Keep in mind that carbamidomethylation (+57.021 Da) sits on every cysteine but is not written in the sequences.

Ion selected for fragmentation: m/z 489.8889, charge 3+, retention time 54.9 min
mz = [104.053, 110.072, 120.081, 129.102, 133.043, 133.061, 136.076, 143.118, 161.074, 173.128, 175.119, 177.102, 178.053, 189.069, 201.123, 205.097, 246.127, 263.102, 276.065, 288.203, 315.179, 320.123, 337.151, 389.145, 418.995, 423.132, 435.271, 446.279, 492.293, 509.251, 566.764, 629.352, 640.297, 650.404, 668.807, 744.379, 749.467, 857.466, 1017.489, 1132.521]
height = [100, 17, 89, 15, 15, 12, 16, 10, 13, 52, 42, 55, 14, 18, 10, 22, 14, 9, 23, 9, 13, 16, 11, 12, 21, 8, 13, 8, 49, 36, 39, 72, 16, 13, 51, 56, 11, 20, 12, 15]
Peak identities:
y1 +R	175.119
y2 +L	288.203
y3 +F	435.271
y4 +G	492.293
y5 +H	629.352
y5++	315.179
y6 +D	744.379
y7 +I	857.466
y8 +C	1017.489
y8++	509.251
y9 +D	1132.521
y9++	566.764
y10++ +F	640.297
y11++ +G	668.807
b2 +MG	189.069
a2	161.074
int. GF-CO	177.102
int. GF	205.097
int. FD	263.102
int. DC	276.065
int. GFD	320.123
int. FDC	423.132
immonium M	104.053
immonium H	110.072
immonium F	120.081
immonium C(cam)	133.043
Likeliest peptide: MGFDCIDHGFLR
ID confidence: secure, 99%
Modified residues: only the fixed ones
Calculated mass: 1466.6435 Da
Bond coverage: 11 of 11
Protein: Acyl-coenzyme A oxidase (ACOX2, A0ABI7YSE2)
Measured neutral mass: 1466.645 Da
Residues the ladder does not order: none

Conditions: The sample was taken from Felis catus. AA amyloid fibrils were extracted post-mortem from the kidney of a domestic short hair cat that died of renal failure in a shelter with high AA amyloidosis prevalence. The fibril extract was analysed by cryo-EM for structure and by LC-MS/MS to identify the fibril protein (serum amyloid A). There is a single proteomics run and no comparison groups. The sample: strain: domestic short hair; material: kidney; health: AA amyloidosis with renal failure; setting: animal shelter. Proteolysis was carried out with trypsin. MS2 spectra: HCD, acquired on Q Exactive.